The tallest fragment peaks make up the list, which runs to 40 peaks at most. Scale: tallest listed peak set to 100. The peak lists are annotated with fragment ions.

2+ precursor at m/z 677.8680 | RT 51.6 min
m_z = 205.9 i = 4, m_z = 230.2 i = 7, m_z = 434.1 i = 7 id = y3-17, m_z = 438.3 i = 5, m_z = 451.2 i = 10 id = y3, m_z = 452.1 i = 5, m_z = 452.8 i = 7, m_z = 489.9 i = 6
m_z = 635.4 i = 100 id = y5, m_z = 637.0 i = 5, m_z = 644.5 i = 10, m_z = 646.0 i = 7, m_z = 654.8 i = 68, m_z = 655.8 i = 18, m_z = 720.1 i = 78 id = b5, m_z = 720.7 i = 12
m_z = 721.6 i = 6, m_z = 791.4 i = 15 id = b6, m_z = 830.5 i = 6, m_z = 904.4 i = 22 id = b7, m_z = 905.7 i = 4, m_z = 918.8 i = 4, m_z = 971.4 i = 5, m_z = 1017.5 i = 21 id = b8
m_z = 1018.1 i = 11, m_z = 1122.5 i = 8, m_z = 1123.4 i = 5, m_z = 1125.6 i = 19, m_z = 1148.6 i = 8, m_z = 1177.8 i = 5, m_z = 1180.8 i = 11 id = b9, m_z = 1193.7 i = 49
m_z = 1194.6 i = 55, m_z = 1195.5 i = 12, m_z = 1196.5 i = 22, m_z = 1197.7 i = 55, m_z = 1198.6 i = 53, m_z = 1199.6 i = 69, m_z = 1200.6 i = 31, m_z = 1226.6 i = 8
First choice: (tmtpro)-GGAS(fo)DALLYR - high, 85%
Mods: a TMTpro tag on the N-terminus and formylation on S4; Theoretical neutral mass: 1353.7213 Da; Intensity explained: 31%; Bonds covered: 5 of 9; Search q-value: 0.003; Species: Mus musculus; Observed mass: 1353.721 Da; Residues whose order the peaks leave open: G1-D5

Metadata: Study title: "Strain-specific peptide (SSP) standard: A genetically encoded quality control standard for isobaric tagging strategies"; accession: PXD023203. The sample was prepared from Mus musculus. enzyme=trypsin. Fragmentation by CID; spectra measured on Orbitrap Eclipse. Fragment m/z values are accurate only to about 0.5.